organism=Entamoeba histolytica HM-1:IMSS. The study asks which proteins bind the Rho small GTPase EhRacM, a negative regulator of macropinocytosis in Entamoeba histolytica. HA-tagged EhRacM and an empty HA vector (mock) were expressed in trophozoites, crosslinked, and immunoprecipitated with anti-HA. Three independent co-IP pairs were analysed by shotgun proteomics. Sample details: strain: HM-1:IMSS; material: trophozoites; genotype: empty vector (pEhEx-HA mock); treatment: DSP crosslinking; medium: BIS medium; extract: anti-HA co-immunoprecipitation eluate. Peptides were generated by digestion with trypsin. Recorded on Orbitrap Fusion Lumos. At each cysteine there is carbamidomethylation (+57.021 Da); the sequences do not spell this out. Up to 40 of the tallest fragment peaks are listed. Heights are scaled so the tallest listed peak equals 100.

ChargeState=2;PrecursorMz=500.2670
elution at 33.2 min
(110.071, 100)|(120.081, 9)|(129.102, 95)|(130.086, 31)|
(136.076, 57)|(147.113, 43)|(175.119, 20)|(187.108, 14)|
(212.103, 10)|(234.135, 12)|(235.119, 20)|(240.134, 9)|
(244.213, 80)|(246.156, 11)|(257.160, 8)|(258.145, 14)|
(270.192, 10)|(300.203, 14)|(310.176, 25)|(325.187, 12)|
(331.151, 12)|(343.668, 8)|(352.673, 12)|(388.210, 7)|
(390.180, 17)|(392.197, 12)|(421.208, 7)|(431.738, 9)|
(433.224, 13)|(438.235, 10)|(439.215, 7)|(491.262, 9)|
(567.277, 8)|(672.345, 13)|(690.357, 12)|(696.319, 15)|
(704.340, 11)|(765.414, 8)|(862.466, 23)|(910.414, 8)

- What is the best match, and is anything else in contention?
  1. HPNLVEYK (0.99)

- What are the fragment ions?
  imm H (110.071) | y_1-H2O (129.102) | imm Y (136.076) | y_1 (147.113) | y_1-NH3 (130.086) | y_2 (310.176) | y_7 (862.466) | b_2 (235.119) | b_6-H2O (672.345) | b_3-H2O (331.151) | b_6 (690.357) | internal-PNL (325.187) | internal-PN (212.103) | y_7 2+ (431.738) | parent-H2O 2+ (491.262) | y_6 (765.414) | y_3-H2O (421.208) | y_3 (439.215)